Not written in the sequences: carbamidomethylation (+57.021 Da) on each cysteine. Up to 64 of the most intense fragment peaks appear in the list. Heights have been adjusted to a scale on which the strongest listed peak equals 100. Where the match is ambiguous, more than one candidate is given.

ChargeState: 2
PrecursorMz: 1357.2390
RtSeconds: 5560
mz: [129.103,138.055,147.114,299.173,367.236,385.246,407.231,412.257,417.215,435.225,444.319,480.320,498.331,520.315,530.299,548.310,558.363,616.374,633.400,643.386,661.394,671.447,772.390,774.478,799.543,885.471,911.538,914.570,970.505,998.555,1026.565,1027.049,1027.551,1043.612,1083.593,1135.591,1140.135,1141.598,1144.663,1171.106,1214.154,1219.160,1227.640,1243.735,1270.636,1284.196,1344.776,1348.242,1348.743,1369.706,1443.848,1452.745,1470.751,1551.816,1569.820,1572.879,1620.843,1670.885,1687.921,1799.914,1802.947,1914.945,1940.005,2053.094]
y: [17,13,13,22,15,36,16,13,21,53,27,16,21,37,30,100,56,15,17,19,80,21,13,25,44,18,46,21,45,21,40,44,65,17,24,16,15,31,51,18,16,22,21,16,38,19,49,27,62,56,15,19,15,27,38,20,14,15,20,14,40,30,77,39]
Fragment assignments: y1 = 147.114 | y4 = 444.319 | y5 = 558.363 | y6 = 671.447 | y7 = 799.543 | y8 = 914.570 | y9 = 1043.612 | y10 = 1144.663 | y11 = 1243.735 | y12 = 1344.776 | y13 = 1443.848 | y14 = 1572.879 | y15 = 1687.921 | y16 = 1802.947 | y17 = 1940.005 | y17^2 = 970.505 | y18 = 2053.094 | y18^2 = 1027.049 | y19^2 = 1083.593 | y20^2 = 1140.135 | y22^2 = 1219.160 | b4 = 435.225 | b5 = 548.310 | b6 = 661.394 | b7 = 774.478 | b8 = 911.538 | b9 = 1026.565 | b10 = 1141.598 | b11 = 1270.636 | b12 = 1369.706 | b13 = 1470.751 | b14 = 1569.820 | b16 = 1799.914 | b17 = 1914.945 | b20^2 = 1135.591 | b21^2 = 1171.106 | b22^2 = 1227.640 | b23^2 = 1284.196 | y1-18 = 129.103 | b4-18 = 417.215 | b5-18 = 530.299 | b6-18 = 643.386 | b13-18 = 1452.745 | b14-18 = 1551.816 | a4 = 407.231 | a5 = 520.315 | a6 = 633.400 | precursor-18^2 = 1348.242 | internal INA = 299.173 | internal SALI = 385.246 | internal INAL = 412.257 | y18^2 isotope = 1027.551 | precursor-18^2 isotope = 1348.743
Assignment: IYSALILHDDEVTVTEDKINALIK [near certain]
Error: +1.8 ppm
Matched intensity: 91%
Taxon: Homo sapiens
Measured neutral mass: 2712.463 Da
Stretches of unproven order: I1-Y2, S3-A4

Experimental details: The analysed material came from Homo sapiens. Recorded for this sample: material: bladder tissue; method: LC-MS/MS, Q Exactive HF. The spectra were recorded with HCD fragmentation.